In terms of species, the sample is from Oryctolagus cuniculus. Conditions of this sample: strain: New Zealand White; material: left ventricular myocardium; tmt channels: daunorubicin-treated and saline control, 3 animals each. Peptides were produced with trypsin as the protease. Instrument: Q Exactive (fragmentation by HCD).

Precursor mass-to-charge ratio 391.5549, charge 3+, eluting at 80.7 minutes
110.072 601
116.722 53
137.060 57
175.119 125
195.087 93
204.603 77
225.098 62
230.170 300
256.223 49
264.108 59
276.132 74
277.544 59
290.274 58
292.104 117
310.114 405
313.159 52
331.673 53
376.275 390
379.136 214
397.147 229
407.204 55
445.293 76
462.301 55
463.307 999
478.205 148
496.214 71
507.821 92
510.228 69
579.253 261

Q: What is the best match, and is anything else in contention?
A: DGHSVTLSK[TMT6plex], secure

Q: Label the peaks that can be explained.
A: 463.307 -> y2, 110.072 -> immonium H, 310.114 -> b3, 376.275 -> y1, 230.170 -> cleaved tag, 579.253 -> b6-H2O, 397.147 -> b4, 379.136 -> b4-H2O, 478.205 -> b5-H2O, 292.104 -> b3-H2O, 195.087 -> int. GH, 445.293 -> y2-H2O, 496.214 -> b5, 225.098 -> int. HS

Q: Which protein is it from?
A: Protein S100-A11 (S100A11, P24480), residues 25 to 33 (not unique: other genes encoding it, 1).

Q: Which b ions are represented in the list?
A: b3, b4 and b5.